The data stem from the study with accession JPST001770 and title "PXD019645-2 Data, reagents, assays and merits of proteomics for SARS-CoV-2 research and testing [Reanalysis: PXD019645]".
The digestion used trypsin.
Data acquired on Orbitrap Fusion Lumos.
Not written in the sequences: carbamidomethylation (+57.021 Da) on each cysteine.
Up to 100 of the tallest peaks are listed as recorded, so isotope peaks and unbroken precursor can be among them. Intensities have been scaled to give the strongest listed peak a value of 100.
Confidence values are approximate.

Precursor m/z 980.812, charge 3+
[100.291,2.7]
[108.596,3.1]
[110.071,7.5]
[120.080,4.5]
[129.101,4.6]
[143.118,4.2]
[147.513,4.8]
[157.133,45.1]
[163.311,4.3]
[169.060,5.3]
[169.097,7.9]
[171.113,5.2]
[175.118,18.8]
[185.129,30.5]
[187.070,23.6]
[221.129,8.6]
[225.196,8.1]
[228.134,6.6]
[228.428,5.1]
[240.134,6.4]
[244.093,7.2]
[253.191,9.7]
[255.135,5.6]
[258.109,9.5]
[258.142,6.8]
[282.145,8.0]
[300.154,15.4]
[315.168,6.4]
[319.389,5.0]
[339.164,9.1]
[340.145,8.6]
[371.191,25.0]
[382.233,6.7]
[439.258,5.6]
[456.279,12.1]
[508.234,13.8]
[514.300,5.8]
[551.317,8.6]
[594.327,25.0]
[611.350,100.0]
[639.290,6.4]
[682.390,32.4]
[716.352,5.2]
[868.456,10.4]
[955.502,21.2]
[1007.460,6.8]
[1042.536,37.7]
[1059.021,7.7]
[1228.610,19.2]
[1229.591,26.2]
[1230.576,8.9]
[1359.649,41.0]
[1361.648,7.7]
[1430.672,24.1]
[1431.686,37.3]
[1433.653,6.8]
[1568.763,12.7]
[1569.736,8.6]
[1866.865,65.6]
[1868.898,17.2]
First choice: ALEGLGEGVTFPAMHAMWSSWAPPLER, probability 99%
Molecular formula: C134H198N34O37S2; Calculated monoisotopic mass: 2939.4099 Da; Backbone bonds with an ion: 14 of 26; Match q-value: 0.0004; Order taken from the database: A1-L2, E3-G4, L5-T10, P12-H15, P24-E26
Fragment matches: imm. H (110.071); imm. F (120.080); int(GL-CO) (143.118); a2 (157.133); int(EG-H2O) (169.060); int(PA) (169.097); int(GL) (171.113); y1 (175.118); b2 (185.129); int(EG) (187.070); int(GLG) (228.134); int(GVT-H2O) (240.134); int(GEG) (244.093); int(GVT) (258.142); int(LEG-H2O) (282.145); int(LEG) (300.154); int(AMH) (340.145); b4 (371.191); int(PAMHA) (508.234); y4 (514.300); y5-NH3 (594.327); y5 (611.350); y6 (682.390); y7 (868.456); y8 (955.502); y17^2 (1007.460); y9 (1042.536); y10 (1228.610); y11 (1359.649); y12 (1430.672); y12+i (1431.686); y16 (1866.865)